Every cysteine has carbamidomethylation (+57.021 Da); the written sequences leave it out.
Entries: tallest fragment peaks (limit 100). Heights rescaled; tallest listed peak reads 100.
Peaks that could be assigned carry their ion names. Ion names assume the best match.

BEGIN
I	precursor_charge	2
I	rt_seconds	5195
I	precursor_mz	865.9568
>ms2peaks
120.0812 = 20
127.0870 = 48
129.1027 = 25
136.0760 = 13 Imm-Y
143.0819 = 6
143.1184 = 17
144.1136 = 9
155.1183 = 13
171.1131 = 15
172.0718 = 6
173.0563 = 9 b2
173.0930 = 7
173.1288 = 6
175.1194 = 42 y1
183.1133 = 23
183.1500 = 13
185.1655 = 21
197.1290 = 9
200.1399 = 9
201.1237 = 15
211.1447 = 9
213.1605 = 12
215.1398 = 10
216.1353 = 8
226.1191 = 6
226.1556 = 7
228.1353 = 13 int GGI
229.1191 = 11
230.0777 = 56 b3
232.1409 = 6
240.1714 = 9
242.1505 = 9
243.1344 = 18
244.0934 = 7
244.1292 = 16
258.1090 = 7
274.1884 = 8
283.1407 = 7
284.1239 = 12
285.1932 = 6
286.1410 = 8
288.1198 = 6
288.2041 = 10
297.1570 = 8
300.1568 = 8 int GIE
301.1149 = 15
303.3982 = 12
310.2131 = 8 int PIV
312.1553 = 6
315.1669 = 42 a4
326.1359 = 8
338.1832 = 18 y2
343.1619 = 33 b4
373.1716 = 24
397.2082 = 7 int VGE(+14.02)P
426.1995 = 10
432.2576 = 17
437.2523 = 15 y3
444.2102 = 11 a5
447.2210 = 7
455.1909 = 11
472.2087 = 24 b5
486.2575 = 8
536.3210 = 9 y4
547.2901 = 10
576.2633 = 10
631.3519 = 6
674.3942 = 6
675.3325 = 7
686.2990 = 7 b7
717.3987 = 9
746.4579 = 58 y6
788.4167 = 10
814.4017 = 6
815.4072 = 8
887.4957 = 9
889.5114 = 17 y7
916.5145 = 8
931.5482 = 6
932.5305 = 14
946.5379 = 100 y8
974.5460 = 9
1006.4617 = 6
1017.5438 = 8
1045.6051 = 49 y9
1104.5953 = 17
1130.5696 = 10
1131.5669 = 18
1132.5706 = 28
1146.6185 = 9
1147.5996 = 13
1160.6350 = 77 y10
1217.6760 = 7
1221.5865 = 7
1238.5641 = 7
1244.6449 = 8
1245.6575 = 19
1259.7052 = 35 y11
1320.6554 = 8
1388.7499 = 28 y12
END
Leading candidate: DGGIEVDVGE(+14.02)PIVVYR
Assignment confidence: probable, 90%
Modifications: methylation on E10
Chemical formula: C77H123N19O26
Calculated mass: 1729.8887 Da
Bonds covered: 13 of 15
From protein: Elongation factor 2 (fusA, Q6LXI2)
Position in protein: 455-470
Neutral mass: 1729.899 Da

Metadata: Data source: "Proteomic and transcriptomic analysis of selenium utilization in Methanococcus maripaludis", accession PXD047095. This sample is of Methanococcus maripaludis origin. Sample conditions: strain: JJ (DSM 2067); genome: CP026606; material: cells; medium: McSe medium. The protease here was trypsin. Instrument used: Q Exactive. Fragmentation used: HCD.